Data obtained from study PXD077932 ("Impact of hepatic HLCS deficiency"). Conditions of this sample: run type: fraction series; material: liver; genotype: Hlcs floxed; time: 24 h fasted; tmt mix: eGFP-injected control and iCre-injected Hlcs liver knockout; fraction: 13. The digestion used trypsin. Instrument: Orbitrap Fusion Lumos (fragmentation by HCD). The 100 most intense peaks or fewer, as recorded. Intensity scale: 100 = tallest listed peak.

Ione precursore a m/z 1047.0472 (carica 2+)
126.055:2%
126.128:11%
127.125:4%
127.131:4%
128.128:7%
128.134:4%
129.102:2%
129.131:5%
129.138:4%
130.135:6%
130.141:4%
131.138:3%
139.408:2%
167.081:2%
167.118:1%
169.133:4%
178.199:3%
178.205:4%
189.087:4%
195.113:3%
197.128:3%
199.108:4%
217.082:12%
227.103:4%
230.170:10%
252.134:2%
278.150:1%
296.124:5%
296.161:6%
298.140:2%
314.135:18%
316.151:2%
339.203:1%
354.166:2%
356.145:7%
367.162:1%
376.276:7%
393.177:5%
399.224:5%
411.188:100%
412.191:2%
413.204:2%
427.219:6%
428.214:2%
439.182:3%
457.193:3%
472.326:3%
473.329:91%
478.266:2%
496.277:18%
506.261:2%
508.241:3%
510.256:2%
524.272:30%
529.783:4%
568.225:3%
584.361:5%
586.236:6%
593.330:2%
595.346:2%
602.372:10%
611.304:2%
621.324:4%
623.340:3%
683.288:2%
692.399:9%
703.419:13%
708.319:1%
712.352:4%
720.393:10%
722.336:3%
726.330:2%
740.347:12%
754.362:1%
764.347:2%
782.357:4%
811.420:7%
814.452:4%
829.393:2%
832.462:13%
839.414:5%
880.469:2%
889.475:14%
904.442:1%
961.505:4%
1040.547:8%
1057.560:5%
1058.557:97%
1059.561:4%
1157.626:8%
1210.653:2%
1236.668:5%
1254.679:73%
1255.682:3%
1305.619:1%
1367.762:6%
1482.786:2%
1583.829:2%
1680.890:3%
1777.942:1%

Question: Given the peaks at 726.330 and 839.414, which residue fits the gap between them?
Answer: They sit 113.084 apart, and that matches leucine or isoleucine (L/I) (residue mass 113.084).

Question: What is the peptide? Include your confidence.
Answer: SEVPPTDIPVPEETEPK(tmt), probability 99%

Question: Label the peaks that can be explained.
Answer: reporter ion (126.128); reporter ion (127.125); reporter ion (127.131); reporter ion (128.128); reporter ion (128.134); reporter ion (129.131); reporter ion (129.138); reporter ion (130.135); reporter ion (130.141); reporter ion (131.138); int PP-CO (167.118); int VP-CO (169.133); a2 (189.087); int PP (195.113); int VP (197.128); int PT (199.108); b2 (217.082); int PE (227.103); cleaved tag (230.170); int PPT-H2O (278.150); int PTD-H2O (296.124); int PPT (296.161); b3-H2O (298.140); int PTD (314.135); b3 (316.151); int PEE (356.145); y1 (376.276); int PPTD (411.188); int PPTD M+1 (412.191); b4 (413.204); int PTDI (427.219); int PEET (457.193); y2 (473.329); b5 (510.256); int PPTDI (524.272); y3-H2O (584.361); int PEETE (586.236); y3 (602.372); b6 (611.304); int PPTDIP (621.324); int PTDIPV (623.340); int PEETEP (683.288); y4 (703.419); b7-H2O (708.319); b7 (726.330); a8 (811.420); y5-H2O (814.452); y5 (832.462); b8 (839.414); y14-H2O^2 (880.469); y14^2 (889.475); y6 (961.505); y7-H2O (1040.547); y7 (1058.557); y7 M+1 (1059.561); y8 (1157.626); y9-H2O (1236.668); y9 (1254.679); y9 M+1 (1255.682); y10 (1367.762); y11 (1482.786); y12 (1583.829); y13 (1680.890); y14 (1777.942)

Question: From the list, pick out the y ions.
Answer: y1, y2, y3, y4, y5, y6, y7, y8, y9, y10, y11, y12, y13 and y14.

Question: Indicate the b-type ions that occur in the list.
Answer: b2, b3, b4, b5, b6, b7 and b8.

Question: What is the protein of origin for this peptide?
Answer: Glucosidase 2 subunit beta (Prkcsh, O08795), residues 282 to 298 (other genes whose proteins hold it: 2).

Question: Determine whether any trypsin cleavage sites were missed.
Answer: There are none.